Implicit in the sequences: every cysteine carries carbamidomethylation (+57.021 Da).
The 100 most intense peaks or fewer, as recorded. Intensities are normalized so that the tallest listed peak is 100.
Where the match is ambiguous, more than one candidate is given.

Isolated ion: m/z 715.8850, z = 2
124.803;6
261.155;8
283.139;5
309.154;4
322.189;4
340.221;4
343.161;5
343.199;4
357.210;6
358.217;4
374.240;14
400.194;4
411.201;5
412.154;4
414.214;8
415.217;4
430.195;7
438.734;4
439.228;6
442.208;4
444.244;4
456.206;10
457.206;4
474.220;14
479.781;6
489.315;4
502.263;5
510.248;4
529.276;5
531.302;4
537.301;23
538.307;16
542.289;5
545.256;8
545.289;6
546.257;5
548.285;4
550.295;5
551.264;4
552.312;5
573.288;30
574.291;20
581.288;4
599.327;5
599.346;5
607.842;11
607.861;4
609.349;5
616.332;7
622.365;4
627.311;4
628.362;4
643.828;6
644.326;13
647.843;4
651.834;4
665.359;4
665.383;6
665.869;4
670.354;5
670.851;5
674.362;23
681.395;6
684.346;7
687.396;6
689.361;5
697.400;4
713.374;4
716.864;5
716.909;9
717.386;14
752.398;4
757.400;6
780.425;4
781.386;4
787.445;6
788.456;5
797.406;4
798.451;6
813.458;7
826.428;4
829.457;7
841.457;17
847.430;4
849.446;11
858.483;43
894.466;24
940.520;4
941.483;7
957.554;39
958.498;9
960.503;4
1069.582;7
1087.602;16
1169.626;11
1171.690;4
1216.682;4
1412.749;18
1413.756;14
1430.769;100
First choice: TDKEVALHYLNK
Confidence: 0.99
Competing matches: nothing close
Mods: none; Error: -0.8 ppm; Share of listed intensity explained: 56%; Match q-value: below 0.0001; Neutral mass: 1429.755 Da
Fragment ions:
y2	261.155
y3	374.240
y4	537.301
y5	674.362
y6	787.445
y7	858.483
y8	957.554
y10++	607.842
y11++	665.359
b4	474.220
b5	573.288
b6	644.326
b7	757.400
b8	894.466
b9++	529.276
y3-NH3	357.210
y7-NH3	841.457
y8-NH3	940.520
y9-NH3	1069.582
y10-NH3++	599.327
b4-H2O	456.206
b8-H2O++	438.734
b8-NH3++	439.228
a5	545.289
a6	616.332
precursor	1430.769
int(ALH)	322.189
int(LHY)	414.214
int(LHY) M+1	415.217
b4-H2O M+1	457.206
y4 M+1	538.307
b5 M+1	574.291

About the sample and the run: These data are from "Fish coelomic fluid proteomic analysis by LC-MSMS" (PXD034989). The proteins were cleaved with trypsin. The instrument in this experiment was timsTOF Pro.